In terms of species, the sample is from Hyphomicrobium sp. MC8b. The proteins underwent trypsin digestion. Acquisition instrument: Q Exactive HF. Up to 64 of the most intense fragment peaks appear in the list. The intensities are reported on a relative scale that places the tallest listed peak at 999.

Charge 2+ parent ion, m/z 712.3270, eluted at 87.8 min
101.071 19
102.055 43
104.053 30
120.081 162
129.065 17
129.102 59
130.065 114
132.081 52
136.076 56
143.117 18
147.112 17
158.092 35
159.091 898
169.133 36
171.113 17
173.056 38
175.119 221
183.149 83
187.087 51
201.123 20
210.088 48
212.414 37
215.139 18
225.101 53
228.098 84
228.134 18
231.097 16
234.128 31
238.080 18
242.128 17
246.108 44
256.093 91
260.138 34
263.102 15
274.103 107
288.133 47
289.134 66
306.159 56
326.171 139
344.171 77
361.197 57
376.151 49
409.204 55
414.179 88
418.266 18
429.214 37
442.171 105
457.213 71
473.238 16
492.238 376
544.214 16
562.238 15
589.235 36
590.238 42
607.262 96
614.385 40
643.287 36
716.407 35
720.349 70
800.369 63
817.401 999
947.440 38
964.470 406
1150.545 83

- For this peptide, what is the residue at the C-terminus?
  Arginine [R].

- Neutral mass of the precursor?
  Neutral mass = 2 × (m/z − 1.00728) = 1422.639 Da.

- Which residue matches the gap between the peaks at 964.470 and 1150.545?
  For a gap of 186.075, the match is tryptophan (W), with residue mass 186.079.

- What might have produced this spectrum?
  DGTWFPIDMWR (99%)

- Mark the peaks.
  159.091 → immonium W
964.470 → y(7)
492.238 → y(3)
175.119 → y(1)
120.081 → immonium F
326.171 → internal PID
274.103 → b(3)
442.171 → b(4)-H2O
256.093 → b(3)-H2O
1150.545 → y(8)
344.171 → y(2)-NH3
457.213 → internal PIDM
720.349 → y(5)
800.369 → y(6)-NH3
361.197 → y(2)
409.204 → y(6)(2+)
288.133 → internal TW
246.108 → a(3)
590.238 → y(4)-NH3
947.440 → y(7)-NH3
173.056 → b(2)
643.287 → internal PIDMW
589.235 → b(5)-H2O
158.092 → y(1)-NH3
260.138 → internal TW-CO
104.053 → immonium M
473.238 → internal FPID

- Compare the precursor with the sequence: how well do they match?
  The calculated m/z comes out at 712.3268, for an error of +0.3 ppm.

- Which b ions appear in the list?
  b2 and b3.

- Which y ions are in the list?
  y1, y2, y3, y5, y6, y7 and y8.